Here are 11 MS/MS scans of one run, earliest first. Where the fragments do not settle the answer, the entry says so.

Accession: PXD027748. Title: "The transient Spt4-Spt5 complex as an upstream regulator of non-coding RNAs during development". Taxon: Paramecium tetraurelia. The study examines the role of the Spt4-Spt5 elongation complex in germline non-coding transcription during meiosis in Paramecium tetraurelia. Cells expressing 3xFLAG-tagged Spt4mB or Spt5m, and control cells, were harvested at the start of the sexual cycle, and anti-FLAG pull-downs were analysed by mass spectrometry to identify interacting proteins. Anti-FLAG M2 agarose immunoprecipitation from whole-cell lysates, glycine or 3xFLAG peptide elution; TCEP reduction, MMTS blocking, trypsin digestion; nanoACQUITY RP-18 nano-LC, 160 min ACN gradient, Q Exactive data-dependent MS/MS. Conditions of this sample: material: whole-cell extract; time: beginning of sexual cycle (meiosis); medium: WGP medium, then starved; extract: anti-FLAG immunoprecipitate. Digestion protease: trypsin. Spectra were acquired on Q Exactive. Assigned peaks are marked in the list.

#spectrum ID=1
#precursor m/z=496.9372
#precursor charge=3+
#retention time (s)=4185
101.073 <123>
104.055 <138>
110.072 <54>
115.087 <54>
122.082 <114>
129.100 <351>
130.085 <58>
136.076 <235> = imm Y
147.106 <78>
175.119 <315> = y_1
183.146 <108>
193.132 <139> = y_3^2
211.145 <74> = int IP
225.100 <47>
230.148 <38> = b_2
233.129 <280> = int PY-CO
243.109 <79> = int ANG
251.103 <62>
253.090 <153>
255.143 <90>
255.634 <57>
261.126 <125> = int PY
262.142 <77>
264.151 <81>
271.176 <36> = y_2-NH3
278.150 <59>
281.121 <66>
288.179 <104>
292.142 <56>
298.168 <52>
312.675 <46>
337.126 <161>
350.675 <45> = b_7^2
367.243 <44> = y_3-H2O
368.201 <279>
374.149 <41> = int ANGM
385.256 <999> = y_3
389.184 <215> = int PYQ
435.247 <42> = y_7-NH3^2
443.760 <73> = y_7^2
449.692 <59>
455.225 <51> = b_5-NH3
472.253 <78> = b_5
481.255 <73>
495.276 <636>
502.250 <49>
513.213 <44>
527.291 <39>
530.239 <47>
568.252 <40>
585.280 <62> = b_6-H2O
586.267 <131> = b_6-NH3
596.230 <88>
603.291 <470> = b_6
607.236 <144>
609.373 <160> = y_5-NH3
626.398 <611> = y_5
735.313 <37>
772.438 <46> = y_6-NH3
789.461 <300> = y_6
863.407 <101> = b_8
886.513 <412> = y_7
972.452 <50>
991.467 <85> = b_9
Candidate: TKANGMPYQIPIR (confidence 0.98)

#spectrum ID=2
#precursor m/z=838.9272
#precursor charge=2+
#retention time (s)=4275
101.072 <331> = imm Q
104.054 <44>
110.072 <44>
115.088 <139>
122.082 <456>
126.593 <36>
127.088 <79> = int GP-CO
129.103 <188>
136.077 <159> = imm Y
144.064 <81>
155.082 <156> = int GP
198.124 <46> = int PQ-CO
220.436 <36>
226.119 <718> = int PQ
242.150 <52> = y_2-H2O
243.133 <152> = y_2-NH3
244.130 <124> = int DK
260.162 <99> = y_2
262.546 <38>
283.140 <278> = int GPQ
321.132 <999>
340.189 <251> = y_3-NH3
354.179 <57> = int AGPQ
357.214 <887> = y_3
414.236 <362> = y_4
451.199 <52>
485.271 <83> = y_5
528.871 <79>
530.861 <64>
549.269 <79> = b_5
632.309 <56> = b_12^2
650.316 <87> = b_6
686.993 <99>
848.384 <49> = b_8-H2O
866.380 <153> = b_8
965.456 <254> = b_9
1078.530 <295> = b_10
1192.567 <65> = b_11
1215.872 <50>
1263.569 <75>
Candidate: YADKATSEVINAGPQI (confidence 0.99)
From protein: phosphoenolpyruvate carboxykinase (ATP) (GSPATT00015873001, A0DD97)

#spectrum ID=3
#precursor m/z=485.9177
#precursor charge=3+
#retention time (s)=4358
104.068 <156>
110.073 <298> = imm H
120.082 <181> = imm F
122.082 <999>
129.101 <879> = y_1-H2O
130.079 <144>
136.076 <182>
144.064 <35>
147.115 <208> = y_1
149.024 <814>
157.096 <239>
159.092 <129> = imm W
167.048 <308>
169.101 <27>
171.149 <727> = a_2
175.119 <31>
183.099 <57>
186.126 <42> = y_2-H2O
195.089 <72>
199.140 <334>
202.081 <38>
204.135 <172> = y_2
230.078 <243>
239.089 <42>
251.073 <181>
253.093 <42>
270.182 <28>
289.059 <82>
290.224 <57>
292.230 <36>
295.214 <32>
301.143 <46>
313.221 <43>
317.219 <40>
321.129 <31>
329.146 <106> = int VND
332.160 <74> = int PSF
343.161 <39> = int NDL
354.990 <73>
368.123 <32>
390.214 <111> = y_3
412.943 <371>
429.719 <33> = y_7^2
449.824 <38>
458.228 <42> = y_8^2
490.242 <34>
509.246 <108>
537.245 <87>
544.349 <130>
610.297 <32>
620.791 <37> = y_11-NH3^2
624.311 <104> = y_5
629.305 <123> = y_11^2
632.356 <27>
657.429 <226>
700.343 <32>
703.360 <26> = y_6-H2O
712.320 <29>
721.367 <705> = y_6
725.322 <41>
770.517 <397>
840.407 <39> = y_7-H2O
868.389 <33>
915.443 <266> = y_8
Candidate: VVNDLGHPSFWGK (confidence 0.85); or VVNDIGHPSFWGK (confidence 0.15)
Leucine and isoleucine cannot be told apart here.
Looks chimeric with: AKLLGGLGLK/2 at m/z 485.33, with 317.219 = y_3, 544.349 = y_6, 657.429 = y_7, 770.517 = y_8

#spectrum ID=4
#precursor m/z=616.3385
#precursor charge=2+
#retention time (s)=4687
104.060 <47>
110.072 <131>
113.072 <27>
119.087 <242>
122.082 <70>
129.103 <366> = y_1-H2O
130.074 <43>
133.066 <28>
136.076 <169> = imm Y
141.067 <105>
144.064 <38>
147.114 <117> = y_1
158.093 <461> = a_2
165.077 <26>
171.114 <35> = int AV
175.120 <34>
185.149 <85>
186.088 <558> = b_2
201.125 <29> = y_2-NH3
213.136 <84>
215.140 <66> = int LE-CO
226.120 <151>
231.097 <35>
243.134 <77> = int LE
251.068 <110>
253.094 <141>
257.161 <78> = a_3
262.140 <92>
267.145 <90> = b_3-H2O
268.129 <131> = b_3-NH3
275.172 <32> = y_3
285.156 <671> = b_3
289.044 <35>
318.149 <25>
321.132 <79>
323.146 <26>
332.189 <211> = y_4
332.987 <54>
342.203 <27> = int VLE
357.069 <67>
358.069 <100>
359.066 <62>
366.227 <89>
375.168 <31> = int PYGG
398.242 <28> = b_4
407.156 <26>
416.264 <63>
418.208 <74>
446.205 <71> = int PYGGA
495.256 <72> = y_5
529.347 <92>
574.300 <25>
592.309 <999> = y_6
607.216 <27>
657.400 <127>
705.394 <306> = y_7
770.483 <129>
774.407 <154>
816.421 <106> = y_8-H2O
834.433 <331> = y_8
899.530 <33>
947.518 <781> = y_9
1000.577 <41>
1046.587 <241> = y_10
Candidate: NAVLELPYGGAK (confidence 0.99)

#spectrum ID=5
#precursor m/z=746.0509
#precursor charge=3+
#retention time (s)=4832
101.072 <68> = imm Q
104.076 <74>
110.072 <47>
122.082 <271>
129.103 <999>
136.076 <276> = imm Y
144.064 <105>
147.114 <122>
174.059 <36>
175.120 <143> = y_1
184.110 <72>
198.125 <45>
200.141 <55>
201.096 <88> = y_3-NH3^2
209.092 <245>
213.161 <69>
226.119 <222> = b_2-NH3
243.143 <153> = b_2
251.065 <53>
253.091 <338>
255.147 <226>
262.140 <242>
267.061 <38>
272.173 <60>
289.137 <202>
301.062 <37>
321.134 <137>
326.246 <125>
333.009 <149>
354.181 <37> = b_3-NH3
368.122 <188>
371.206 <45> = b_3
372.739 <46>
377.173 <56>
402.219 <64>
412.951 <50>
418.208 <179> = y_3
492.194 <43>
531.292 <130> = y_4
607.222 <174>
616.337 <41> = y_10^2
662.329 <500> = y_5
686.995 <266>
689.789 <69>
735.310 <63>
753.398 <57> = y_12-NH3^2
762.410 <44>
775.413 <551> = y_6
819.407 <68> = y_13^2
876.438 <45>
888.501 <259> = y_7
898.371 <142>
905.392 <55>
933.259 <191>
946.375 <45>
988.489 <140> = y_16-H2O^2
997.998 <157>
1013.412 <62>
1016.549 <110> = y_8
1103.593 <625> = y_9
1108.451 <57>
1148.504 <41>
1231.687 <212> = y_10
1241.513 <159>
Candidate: NKQDLDQYKSQLLMIENR (confidence 0.99)
From protein: Uncharacterized protein (GSPATT00010783001, A0CUZ8)

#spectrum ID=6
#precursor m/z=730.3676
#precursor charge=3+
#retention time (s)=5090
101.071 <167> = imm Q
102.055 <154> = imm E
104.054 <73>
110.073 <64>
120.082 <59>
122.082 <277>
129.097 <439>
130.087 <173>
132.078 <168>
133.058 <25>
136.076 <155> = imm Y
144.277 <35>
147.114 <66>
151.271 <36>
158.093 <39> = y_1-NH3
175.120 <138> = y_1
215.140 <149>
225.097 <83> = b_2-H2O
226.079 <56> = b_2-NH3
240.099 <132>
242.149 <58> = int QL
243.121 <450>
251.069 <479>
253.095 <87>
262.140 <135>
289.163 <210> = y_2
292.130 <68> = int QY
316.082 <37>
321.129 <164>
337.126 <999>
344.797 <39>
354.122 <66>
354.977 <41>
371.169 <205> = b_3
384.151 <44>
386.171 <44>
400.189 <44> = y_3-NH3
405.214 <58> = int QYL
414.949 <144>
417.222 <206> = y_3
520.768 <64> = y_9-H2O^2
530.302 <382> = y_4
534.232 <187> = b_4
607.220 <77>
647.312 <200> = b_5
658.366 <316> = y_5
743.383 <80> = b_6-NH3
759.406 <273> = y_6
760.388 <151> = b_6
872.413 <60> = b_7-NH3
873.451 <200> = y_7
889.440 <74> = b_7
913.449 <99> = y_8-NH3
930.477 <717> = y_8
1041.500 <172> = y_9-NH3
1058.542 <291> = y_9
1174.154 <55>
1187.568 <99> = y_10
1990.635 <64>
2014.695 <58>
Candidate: NQQYLIELEQGNTQLQNR (confidence 0.99)
From protein: Uncharacterized protein (GSPATT00010783001, A0CUZ8)

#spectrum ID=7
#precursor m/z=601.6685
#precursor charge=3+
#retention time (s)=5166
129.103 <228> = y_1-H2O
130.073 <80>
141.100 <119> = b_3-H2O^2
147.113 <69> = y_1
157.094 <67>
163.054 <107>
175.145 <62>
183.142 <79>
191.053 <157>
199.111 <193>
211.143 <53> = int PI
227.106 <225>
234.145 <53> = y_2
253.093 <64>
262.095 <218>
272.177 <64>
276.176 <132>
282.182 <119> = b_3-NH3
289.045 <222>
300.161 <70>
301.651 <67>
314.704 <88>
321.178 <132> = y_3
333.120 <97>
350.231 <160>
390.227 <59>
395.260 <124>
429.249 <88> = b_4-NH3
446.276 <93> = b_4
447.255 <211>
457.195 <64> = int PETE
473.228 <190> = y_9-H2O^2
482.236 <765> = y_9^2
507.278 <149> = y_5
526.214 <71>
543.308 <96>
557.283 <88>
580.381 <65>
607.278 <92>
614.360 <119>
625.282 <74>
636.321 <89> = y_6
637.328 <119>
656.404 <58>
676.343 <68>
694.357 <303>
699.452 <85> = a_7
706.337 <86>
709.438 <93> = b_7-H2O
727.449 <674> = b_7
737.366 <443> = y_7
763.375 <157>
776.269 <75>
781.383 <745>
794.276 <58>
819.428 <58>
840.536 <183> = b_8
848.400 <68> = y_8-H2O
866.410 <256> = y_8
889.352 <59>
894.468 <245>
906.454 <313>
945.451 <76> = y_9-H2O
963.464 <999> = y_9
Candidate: IGKFPIAIPETESVSSK (confidence 0.99)

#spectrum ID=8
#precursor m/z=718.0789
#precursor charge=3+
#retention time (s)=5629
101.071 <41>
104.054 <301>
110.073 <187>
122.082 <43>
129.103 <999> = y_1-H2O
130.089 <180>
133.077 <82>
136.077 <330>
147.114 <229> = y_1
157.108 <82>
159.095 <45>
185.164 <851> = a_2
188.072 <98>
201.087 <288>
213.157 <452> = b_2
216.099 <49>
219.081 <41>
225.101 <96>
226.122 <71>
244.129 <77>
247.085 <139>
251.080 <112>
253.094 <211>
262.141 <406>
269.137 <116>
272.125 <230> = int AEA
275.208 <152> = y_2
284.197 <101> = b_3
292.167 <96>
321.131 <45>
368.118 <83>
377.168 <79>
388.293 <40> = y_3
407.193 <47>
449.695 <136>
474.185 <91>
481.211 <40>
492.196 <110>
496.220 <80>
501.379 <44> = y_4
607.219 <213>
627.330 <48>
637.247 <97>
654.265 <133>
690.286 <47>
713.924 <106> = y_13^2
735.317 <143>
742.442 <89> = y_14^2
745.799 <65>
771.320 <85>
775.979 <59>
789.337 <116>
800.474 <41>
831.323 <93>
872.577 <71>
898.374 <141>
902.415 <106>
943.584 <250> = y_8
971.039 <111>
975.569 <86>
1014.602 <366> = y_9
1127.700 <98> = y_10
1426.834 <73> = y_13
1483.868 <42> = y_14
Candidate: VIAEAANGPTTLAAEEILIKK (confidence 0.99)

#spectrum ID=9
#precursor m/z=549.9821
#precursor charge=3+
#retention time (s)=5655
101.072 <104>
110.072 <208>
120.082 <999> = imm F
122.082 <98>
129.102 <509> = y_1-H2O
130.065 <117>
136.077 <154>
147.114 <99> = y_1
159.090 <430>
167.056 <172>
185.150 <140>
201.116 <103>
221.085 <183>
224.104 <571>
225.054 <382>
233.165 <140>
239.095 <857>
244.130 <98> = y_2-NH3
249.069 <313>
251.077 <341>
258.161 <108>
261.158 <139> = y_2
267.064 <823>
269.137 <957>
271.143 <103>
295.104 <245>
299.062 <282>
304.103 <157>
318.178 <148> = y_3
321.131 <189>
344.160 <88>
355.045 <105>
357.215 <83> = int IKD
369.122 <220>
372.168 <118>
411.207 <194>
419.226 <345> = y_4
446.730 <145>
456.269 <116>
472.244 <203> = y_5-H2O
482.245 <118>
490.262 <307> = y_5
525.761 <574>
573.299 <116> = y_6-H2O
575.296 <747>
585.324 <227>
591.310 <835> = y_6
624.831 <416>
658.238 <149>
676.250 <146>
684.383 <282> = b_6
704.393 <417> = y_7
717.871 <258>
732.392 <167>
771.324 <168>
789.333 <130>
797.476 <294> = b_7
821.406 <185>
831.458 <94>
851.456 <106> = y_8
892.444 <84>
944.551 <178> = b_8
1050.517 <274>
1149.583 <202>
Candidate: VIKDIDIFITATGNK (confidence 0.99)
From protein: Adenosylhomocysteinase (GSPATT00004317001, A0BCF6)

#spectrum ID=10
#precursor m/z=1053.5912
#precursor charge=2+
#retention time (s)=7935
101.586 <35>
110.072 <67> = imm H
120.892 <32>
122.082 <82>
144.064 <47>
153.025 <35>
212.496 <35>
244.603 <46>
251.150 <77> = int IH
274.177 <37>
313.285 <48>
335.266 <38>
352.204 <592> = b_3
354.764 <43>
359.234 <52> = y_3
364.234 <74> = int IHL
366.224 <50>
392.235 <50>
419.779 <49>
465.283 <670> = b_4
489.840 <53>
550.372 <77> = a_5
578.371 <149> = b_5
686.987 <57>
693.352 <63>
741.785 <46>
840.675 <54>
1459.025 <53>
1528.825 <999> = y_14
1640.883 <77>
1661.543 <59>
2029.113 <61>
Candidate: TIHLIPQLCQLTGLTDAIR (confidence 0.60); or none of these (confidence 0.40)

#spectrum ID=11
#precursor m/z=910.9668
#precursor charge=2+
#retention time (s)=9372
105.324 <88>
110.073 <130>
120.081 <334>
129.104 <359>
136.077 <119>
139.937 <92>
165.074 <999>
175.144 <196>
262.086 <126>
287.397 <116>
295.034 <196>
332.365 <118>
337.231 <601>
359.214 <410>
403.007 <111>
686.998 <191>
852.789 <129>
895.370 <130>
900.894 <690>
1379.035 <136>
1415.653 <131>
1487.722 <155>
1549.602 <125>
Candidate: no reliable match